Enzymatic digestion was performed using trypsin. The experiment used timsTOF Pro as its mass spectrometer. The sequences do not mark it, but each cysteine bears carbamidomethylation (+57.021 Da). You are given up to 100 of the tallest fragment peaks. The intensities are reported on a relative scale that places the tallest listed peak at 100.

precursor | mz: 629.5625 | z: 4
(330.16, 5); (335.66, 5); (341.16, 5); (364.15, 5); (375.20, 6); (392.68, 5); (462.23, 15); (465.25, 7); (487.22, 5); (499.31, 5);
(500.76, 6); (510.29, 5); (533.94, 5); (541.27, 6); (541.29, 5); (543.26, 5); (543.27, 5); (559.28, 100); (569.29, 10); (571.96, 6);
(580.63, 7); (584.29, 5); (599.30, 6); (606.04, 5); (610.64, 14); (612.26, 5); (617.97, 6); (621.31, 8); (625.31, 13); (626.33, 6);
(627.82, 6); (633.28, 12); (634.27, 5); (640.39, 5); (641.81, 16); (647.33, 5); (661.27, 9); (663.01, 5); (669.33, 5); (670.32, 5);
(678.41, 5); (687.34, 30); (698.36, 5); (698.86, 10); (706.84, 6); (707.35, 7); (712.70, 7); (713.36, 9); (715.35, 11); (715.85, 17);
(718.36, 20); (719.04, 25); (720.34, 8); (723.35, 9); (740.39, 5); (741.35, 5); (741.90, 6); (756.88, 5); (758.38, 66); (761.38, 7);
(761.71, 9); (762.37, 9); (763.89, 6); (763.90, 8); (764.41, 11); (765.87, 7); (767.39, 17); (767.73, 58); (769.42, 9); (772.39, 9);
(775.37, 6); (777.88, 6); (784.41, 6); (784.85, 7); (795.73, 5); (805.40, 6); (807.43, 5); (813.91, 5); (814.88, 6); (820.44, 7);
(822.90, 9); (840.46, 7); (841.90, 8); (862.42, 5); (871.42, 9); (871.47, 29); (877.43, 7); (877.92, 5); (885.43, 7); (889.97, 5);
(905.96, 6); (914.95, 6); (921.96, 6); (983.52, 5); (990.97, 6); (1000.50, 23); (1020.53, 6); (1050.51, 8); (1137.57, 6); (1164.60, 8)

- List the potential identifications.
  NTFDFNHIYILHELAQPSAER - 0.99

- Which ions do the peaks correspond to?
  375.20 is y3 | 462.23 is y4 | 559.28 is y5 | 687.34 is y6 | 758.38 is y7 | 871.47 is y8 | 1000.50 is y9 | 500.76 is y9++ | 1137.57 is y10 | 569.29 is y10++ | 763.90 is y13++ | 820.44 is y14++ | 718.36 is y18+++ | 767.39 is y19+++ | 822.90 is b13++ | 914.95 is b15++ | 541.27 is y5-H2O | 669.33 is y6-H2O | 670.32 is y6-NH3 | 335.66 is y6-NH3++ | 741.35 is y7-NH3 | 905.96 is b15-H2O++ | 625.31 is p-NH3++++ | 364.15 is internal-TFD | 764.41 is y13++ iso1

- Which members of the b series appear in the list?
  b13 and b15.

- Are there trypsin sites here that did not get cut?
  None.

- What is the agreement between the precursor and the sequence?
  Referenced to the computed m/z of 629.5646, the error is -3.3 ppm.